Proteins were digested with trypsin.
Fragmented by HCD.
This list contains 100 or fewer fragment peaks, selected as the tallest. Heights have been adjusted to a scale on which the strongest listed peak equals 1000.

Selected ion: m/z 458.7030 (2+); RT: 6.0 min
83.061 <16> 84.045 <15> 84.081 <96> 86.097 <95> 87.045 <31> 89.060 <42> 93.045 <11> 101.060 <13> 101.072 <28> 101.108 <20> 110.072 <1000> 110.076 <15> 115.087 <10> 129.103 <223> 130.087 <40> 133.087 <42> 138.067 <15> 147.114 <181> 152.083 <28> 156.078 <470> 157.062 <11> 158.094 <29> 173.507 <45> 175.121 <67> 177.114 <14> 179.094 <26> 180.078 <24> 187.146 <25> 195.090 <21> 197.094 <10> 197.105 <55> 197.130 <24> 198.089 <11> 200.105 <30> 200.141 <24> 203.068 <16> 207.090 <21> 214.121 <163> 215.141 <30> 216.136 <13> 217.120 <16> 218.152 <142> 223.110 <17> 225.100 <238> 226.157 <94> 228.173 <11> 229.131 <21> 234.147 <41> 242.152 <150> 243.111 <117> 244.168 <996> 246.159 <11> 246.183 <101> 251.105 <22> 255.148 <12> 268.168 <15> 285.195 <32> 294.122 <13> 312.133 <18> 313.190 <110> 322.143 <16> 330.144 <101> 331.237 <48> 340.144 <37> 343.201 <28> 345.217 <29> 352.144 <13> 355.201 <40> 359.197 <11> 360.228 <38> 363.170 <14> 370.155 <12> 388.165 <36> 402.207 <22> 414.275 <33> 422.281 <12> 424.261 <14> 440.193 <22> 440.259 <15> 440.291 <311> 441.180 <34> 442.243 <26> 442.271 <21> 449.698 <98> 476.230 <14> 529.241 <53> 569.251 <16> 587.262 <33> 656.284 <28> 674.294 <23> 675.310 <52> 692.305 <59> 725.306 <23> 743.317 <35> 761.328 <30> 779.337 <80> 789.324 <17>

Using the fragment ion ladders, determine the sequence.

The 2+ precursor ion, m/z 458.7030, has neutral mass 915.391 Da.

Start at 19.018 (water plus a proton) and follow the y series from the C-terminus:
y1 156.078: +137.060 = H
y2 243.111: +87.033 = S
y3 330.144: +87.033 = S
y5 529.241: +199.097 = a gap, perhaps A + Q
y6 692.305: +163.064 = Y
y7 779.337: +87.032 = S
The gap from the last y ion to the whole peptide (MH+) is 137.06, which corresponds to H

With a proton (1.007) as the starting point, the b ladder from the N-terminus reads:
b2 225.100: +224.093 = a gap, perhaps H + S
b3 388.165: +163.065 = Y
b5 587.262: +199.097 = a gap, perhaps A + Q
b6 674.294: +87.032 = S
b7 761.328: +87.034 = S
From the final b ion to the whole peptide (MH+ minus water): 137.06 = H

Together the steps give HSY{199.097}SSH, with each open stretch written as its mass.

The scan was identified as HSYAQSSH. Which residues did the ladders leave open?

AQ weighs 199.096, for the gap of 199.097.
Total: 915.383 Da calculated, 915.391 Da from the precursor.

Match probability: 0.99
Fragment ions: 84.05 imm Q-17, 101.07 imm Q, 110.07 imm H, 138.07 y1-18, 156.08 y1, 197.11 a2, 207.09 b2-18, 225.10 b2, 243.11 y2, 312.13 y3-18, 322.14 int(SYA), 330.14 y3, 363.17 int(YAQ), 370.16 b3-18, 388.17 b3, 440.19 y4-18, 441.18 y4-17, 449.70 precursor-18^2, 529.24 y5, 569.25 b5-18, 587.26 b5, 656.28 b6-18, 674.29 b6, 692.31 y6, 743.32 b7-18, 761.33 b7, 779.34 y7